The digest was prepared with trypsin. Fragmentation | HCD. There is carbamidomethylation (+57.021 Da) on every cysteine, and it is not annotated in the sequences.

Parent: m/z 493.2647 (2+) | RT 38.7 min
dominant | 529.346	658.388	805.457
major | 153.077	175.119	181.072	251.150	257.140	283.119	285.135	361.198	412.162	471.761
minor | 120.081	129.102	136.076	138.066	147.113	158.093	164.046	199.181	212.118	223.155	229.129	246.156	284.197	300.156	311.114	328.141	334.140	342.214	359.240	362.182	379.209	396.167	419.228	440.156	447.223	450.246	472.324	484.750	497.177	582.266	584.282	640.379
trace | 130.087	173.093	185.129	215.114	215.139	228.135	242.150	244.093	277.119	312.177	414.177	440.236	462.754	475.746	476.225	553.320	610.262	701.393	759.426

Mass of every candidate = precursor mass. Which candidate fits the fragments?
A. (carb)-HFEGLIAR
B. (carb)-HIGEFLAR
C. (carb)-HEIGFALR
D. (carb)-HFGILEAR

It is A, (carb)-HFEGLIAR.

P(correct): 0.99
Peak identities:
120.081	immonium F
153.077	a1
158.093	y1-17
175.119	y1
181.072	b1
185.129	int(IA)
229.129	y2-17
246.156	y2
277.119	int(FE)
284.197	int(GLI)
300.156	int(EGL)
328.141	b2
334.140	int(FEG)
342.214	y3-17
359.240	y3
447.223	int(FEGL)
472.324	y4
484.750	p-17(2+)
529.346	y5
640.379	y6-18
658.388	y6
805.457	y7